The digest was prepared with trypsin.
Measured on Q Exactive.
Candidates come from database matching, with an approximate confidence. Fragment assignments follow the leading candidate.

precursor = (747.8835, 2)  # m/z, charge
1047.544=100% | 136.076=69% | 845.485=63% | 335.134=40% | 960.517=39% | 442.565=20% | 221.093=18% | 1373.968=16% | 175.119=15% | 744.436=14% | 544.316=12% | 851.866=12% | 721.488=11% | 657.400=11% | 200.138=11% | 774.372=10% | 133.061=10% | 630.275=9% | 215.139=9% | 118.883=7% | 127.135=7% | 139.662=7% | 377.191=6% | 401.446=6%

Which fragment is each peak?
175.119 = y1, 544.316 = y5, 657.400 = y6, 744.436 = y7, 845.485 = y8, 960.517 = y9, 1047.544 = y10, 221.093 = b2, 335.134 = b3, 136.076 = imm(Y)

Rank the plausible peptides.
YGNISDTSIGAIQR
Confidence in the match: near certain

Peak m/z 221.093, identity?
The ion b2 gives the peak at m/z 221.093; it corresponds to the first 2 residues (YG), charge 1+.

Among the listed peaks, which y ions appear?
y1, y5, y6, y7, y8, y9 and y10.

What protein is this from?
Helicase HerA-like C-terminal domain-containing protein (HMPREF9195_00326, A0AA87NRK9, Treponema medium), residues 171 to 184; it is shared, with other genes numbering 1.